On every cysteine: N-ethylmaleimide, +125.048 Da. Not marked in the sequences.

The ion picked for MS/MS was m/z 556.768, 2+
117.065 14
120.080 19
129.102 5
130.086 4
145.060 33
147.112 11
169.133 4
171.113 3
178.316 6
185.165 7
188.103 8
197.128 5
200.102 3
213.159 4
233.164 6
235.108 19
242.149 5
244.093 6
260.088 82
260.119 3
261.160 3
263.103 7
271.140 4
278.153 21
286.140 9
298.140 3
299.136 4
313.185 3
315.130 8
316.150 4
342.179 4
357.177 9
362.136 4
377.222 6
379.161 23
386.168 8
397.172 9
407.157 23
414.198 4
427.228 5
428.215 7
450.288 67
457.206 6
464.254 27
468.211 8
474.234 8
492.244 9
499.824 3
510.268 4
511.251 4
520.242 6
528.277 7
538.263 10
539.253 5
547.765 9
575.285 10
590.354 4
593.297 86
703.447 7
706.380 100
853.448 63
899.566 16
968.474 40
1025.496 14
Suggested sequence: SGDFIESVMK
Confidence: near certain
Alternative assignments: nothing close
Modifications: none
Chemical formula: C48H77N11O17S
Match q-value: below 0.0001
Residues the ladder does not order: none
Matched peaks: 117.07 is a2; 120.08 is Imm-F; 129.10 is y1-18; 130.09 is y1-17; 145.06 is b2; 147.11 is y1; 233.16 is int. FI-28; 235.11 is int. DF-28; 260.09 is b3; 261.16 is int. FI; 263.10 is int. DF; 278.15 is y2; 298.14 is int. ESV-18; 316.15 is int. ESV; 377.22 is y3; 379.16 is a4; 407.16 is b4; 427.23 is y7^2+; 464.25 is y4; 492.24 is a5; 520.24 is b5; 547.77 is precursor-18^2+; 575.29 is y5-18; 593.30 is y5; 706.38 is y6; 853.45 is y7; 968.47 is y8; 1025.50 is y9

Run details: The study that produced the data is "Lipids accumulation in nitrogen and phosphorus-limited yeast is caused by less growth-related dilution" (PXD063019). Species listed for the study: Yarrowia lipolytica and Rhodotorula toruloides. Experimental condition: strain: IFO0880; material: cells; method: label-free data-dependent acquisition, Orbitrap Fusion Lumos. Digest: trypsin. Fragmentation: HCD.